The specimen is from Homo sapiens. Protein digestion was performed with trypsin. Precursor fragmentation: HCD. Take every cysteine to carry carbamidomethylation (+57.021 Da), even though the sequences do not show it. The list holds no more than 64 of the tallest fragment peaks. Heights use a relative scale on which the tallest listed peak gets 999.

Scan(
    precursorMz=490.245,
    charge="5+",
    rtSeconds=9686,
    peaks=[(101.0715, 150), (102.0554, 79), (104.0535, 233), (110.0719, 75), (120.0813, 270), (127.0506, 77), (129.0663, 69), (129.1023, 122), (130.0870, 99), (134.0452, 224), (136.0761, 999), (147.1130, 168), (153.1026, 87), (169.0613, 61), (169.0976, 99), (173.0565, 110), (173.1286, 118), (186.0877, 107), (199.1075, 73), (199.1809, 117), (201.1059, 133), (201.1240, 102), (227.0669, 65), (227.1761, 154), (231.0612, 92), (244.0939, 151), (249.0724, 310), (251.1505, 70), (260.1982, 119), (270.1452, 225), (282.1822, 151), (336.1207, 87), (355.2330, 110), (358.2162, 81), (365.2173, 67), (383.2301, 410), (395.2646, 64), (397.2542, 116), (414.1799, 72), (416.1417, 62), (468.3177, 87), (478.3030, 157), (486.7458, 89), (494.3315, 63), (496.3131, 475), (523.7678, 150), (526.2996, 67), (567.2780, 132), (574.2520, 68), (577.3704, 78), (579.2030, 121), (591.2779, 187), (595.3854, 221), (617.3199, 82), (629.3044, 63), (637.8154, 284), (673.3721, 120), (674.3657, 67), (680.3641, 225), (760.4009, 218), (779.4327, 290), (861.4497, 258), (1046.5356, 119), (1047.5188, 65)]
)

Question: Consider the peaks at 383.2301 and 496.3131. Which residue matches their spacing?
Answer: Gap: 113.0830 | Match: leucine or isoleucine (L/I) | Residue mass: 113.0841

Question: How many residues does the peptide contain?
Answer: The peptide is 22 residues long.

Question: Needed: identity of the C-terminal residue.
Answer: Lysine, K.

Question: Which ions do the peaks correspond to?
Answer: [(101.0715, "imm Q"), (102.0554, "imm E"), (104.0535, "imm M"), (110.0719, "imm H"), (120.0813, "imm F"), (129.1023, "y1-H2O+"), (130.0870, "y1-NH3+"), (136.0761, "imm Y"), (147.1130, "y1+"), (169.0976, "int PA"), (173.0565, "int GD"), (186.0877, "int GQ"), (199.1075, "b2+"), (199.1809, "int LI-CO"), (227.1761, "int LI"), (244.0939, "int DQ"), (251.1505, "int HL"), (260.1982, "y2+"), (270.1452, "b3+"), (282.1822, "int PAL"), (336.1207, "int YGD"), (355.2330, "a4+"), (365.2173, "b4-H2O+"), (383.2301, "b4+"), (395.2646, "int PALI"), (397.2542, "y3+"), (414.1799, "int FEH"), (416.1417, "int GDQD"), (468.3177, "a5+"), (478.3030, "b5-H2O+"), (486.7458, "y8-NH3++"), (494.3315, "int PALIV"), (496.3131, "b5+"), (523.7678, "y9++"), (526.2996, "y4+"), (577.3704, "b6-H2O+"), (595.3854, "b6+"), (629.3044, "y11-NH3++"), (637.8154, "y11++"), (673.3721, "y5+"), (760.4009, "y6+"), (861.4497, "y7+"), (1046.5356, "y9+")]

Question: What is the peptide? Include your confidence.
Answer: TPALIVYGDQDPMGQTSFEHLK (confidence 99%)

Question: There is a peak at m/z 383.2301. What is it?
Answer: That peak, m/z 383.2301, is b4+: the first 4 residues (TPAL), charge 1+.